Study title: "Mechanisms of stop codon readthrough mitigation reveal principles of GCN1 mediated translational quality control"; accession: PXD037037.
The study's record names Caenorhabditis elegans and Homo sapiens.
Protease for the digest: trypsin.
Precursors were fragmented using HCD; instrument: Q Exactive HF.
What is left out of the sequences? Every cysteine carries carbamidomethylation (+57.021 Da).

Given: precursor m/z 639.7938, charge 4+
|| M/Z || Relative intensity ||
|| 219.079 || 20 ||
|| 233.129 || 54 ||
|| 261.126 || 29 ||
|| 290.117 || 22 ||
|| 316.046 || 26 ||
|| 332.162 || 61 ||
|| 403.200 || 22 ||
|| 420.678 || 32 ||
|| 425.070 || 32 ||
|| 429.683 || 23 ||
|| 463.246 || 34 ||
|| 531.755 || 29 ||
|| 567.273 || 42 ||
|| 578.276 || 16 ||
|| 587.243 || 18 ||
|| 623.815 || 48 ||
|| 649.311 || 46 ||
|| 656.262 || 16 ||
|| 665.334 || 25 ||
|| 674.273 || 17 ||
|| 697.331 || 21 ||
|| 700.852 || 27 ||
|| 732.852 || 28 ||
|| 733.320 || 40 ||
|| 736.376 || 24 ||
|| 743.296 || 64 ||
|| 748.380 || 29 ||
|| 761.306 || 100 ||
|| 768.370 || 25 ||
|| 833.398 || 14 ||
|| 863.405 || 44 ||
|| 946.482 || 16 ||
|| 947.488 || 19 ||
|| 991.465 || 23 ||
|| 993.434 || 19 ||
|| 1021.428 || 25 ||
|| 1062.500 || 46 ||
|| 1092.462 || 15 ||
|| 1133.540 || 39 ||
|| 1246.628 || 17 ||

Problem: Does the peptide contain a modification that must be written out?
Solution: Yes. Modification(s): oxidation on M12.

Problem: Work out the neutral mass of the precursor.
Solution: It is 2555.146 Da, since (m/z − 1.00728) × 4 gives that value.

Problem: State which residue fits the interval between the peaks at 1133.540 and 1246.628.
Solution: They sit 113.088 apart, and that matches leucine or isoleucine (L/I) (residue mass 113.084).

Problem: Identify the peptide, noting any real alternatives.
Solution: ADRDESSPYAAM(ox)LAAQDVADRCK
Estimated confidence: 99%
Alternative assignments: n/a

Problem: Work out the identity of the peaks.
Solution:
463.246: y3
578.276: y4
649.311: y5
748.380: y6
863.405: y7
991.465: y8
1062.500: y9
531.755: y9²⁺
1133.540: y10
567.273: y10²⁺
1246.628: y11
623.815: y11²⁺
697.331: y12²⁺
732.852: y13²⁺
768.370: y14²⁺
587.243: b5
674.273: b6
761.306: b7
429.683: b8²⁺
1021.428: b9
1092.462: b10
290.117: y2-NH3
665.334: y12-CH4SO²⁺
700.852: y13-CH4SO²⁺
736.376: y14-CH4SO²⁺
656.262: b6-H2O
743.296: b7-H2O
420.678: b8-H2O²⁺
993.434: a9
219.079: internal AM(ox)
233.129: internal PY-CO
261.126: internal PY
332.162: internal PYA
403.200: internal PYAA

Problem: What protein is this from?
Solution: Small ribosomal subunit protein uS11 (rps-14, P48150, Caenorhabditis elegans), residues 65 to 87.

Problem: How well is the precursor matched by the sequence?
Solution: Calculation gives m/z 639.7918, hence an error of +3.1 ppm.

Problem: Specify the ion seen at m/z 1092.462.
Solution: mz=1092.462; ion=b10; description=the first 10 residues (ADRDESSPYA), charge 1+